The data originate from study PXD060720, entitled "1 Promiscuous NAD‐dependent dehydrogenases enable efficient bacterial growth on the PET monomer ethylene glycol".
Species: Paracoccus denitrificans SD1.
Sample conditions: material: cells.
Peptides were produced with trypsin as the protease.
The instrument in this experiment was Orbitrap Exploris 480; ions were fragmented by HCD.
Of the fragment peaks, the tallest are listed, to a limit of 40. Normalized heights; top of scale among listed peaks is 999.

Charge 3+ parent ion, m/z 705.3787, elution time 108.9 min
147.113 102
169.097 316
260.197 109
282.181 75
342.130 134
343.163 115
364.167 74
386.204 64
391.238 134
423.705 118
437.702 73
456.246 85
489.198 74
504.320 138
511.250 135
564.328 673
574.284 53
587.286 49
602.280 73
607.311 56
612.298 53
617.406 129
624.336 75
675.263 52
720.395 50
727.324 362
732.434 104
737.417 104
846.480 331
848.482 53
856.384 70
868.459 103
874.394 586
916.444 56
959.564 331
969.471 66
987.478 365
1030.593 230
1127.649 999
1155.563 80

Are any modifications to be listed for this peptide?
Negative.

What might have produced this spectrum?
AKDAPEDFLPALNDILMLK (99%)

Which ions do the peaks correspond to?
1127.649 -> y10+ | 564.328 -> y10++ | 874.394 -> b8+ | 987.478 -> b9+ | 727.324 -> b7+ | 846.480 -> y7+ | 959.564 -> y8+ | 169.097 -> internal AP | 1030.593 -> y9+ | 504.320 -> y4+ | 511.250 -> internal PALND | 342.130 -> internal PED | 391.238 -> y3+ | 617.406 -> y5+ | 343.163 -> internal LND | 260.197 -> y2+ | 732.434 -> y6+ | 147.113 -> y1+ | 456.246 -> internal LNDI | 1155.563 -> b11+ | 282.181 -> internal LPA | 624.336 -> internal PALNDI | 364.167 -> b7++ | 489.198 -> internal PEDF | 602.280 -> internal PEDFL | 437.702 -> b8++ | 856.384 -> b8-H2O+ | 969.471 -> b9-H2O+ | 386.204 -> b4+ | 612.298 -> b6+

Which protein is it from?
Metal-dependent carboxypeptidase (Pden_3700, A1B8C3), residues 115 to 133.

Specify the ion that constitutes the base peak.
You are looking at y10+ at m/z 1127.649, which corresponds to the last 10 residues (PALNDILMLK), charge 1+.

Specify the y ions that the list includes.
y1, y2, y3, y4, y5, y6, y7, y8, y9 and y10.

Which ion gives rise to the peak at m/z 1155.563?
m/z 1155.563 = b11+; the first 11 residues (AKDAPEDFLPA), charge 1+.